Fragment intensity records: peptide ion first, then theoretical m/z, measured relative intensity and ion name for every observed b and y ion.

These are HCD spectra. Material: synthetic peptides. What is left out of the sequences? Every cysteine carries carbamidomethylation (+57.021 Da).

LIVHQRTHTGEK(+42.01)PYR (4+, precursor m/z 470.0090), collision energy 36
175.1190 ... 32% [y1]
218.1212 ... 14% [y3²⁺]
227.1754 ... 19% [b2]
303.1739 ... 3% [y4²⁺]
338.1823 ... 17% [y2]
435.2350 ... 100% [y3]
446.7298 ... 3% [y7²⁺]
463.3027 ... 2% [b4]
493.2881 ... 4% [b8²⁺]
515.2593 ... 3% [y8²⁺]
517.9307 ... 58% [y12³⁺]
543.8120 ... 2% [b9²⁺]
550.9535 ... 16% [y13³⁺]
572.3227 ... 3% [b10²⁺]
588.6482 ... 4% [y14³⁺]
605.3406 ... 22% [y4]
636.8440 ... 9% [b11²⁺]
643.8336 ... 10% [y10²⁺]
707.8629 ... 52% [y11²⁺]
734.3832 ... 7% [y5]
776.3924 ... 39% [y12²⁺]
791.4046 ... 25% [y6]
825.9266 ... 4% [y13²⁺]
892.4523 ... 15% [y7]
1029.5112 ... 3% [y8]
1130.5588 ... 2% [y9]

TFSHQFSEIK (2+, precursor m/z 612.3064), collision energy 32
147.1128 ... 89% [y1]
249.1234 ... 46% [b2]
260.1969 ... 79% [y2]
336.1554 ... 7% [b3]
389.2395 ... 4% [y3]
418.1903 ... 3% [b7²⁺]
444.7323 ... 58% [y7²⁺]
473.2143 ... 15% [b4]
476.2715 ... 21% [y4]
488.2484 ... 100% [y8²⁺]
561.7825 ... 24% [y9²⁺]
601.2729 ... 33% [b5]
623.3399 ... 42% [y5]
748.3413 ... 27% [b6]
751.3985 ... 57% [y6]
835.3734 ... 16% [b7]
888.4574 ... 33% [y7]
964.4159 ... 52% [b8]
975.4894 ... 87% [y8]
1077.5000 ... 15% [b9]
1122.5579 ... 3% [y9]

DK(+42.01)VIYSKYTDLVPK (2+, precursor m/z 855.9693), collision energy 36
147.1128 ... 21% [y1]
244.1656 ... 100% [y2]
286.1397 ... 95% [b2]
343.2340 ... 3% [y3]
385.2082 ... 72% [b3]
456.3181 ... 3% [y4]
498.2922 ... 14% [b4]
607.3268 ... 2% [y10²⁺]
661.3555 ... 5% [b5]
672.3926 ... 1% [y6]
748.3876 ... 4% [b6]
835.4560 ... 3% [y7]
963.5510 ... 2% [y8]
1039.5459 ... 4% [b8]
1050.5830 ... 4% [y9]
1140.5935 ... 1% [b9]
1213.6464 ... 5% [y10]
1255.6205 ... 7% [b10]
1326.7303 ... 3% [y11]

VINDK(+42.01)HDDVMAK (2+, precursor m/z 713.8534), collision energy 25
147.1128 ... 16% [y1]
213.1598 ... 20% [b2]
218.1499 ... 18% [y2]
349.1904 ... 8% [y3]
448.2588 ... 19% [y4]
493.2422 ... 7% [y8²⁺]
550.7557 ... 6% [y9²⁺]
607.7772 ... 100% [y10²⁺]
612.3351 ... 4% [b5]
664.3192 ... 34% [y11²⁺]
749.3940 ... 5% [b6]
815.3716 ... 20% [y7]
864.4210 ... 5% [b7]
979.4479 ... 17% [b8]
985.4772 ... 7% [y8]
1078.5164 ... 21% [b9]
1100.5040 ... 14% [y9]
1209.5569 ... 18% [b10]
1214.5470 ... 36% [y10]
1280.5940 ... 14% [b11]

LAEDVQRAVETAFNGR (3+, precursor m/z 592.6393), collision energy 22
185.1284 ... 26% [b2]
314.1711 ... 4% [b3]
333.1719 ... 4% [y6²⁺]
346.1833 ... 4% [y3]
397.6932 ... 3% [y7²⁺]
406.7167 ... 4% [b7²⁺]
429.1980 ... 3% [b4]
442.2352 ... 18% [b8²⁺]
491.7694 ... 17% [b9²⁺]
493.2518 ... 35% [y4]
528.2664 ... 4% [b5]
556.2908 ... 22% [b10²⁺]
560.7965 ... 5% [y10²⁺]
564.2889 ... 16% [y5]
606.8146 ... 13% [b11²⁺]
624.8258 ... 18% [y11²⁺]
642.3331 ... 10% [b12²⁺]
665.3365 ... 19% [y6]
674.3600 ... 11% [y12²⁺]
715.8674 ... 1% [b13²⁺]
731.8735 ... 24% [y13²⁺]
772.8888 ... 1% [b14²⁺]
794.3792 ... 28% [y7]
796.3948 ... 100% [y14²⁺]
831.9133 ... 33% [y15²⁺]
883.4632 ... 10% [b8]
893.4476 ... 3% [y8]
982.5316 ... 5% [b9]
1111.5742 ... 4% [b10]

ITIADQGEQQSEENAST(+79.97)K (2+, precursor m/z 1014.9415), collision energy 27
147.1128 ... 9% [y1]
215.1390 ... 46% [b2]
328.2231 ... 23% [b3]
399.2602 ... 28% [b4]
415.1588 ... 24% [y3]
486.1960 ... 28% [y4]
514.2871 ... 34% [b5]
600.2389 ... 30% [y5]
642.3457 ... 29% [b6]
699.3672 ... 14% [b7]
729.2815 ... 18% [y6]
758.3016 ... 23% [y13²⁺]
815.8151 ... 14% [y14²⁺]
828.4098 ... 30% [b8]
851.3336 ... 40% [y15²⁺]
858.3241 ... 23% [y7]
907.8757 ... 40% [y16²⁺]
945.3561 ... 74% [y8]
956.4683 ... 22% [b9]
958.3995 ... 18% [y17²⁺]
1073.4147 ... 19% [y9]
1084.5270 ... 33% [b10]
1201.4733 ... 19% [y10]
1387.5374 ... 100% [y12]
1630.6228 ... 32% [y14]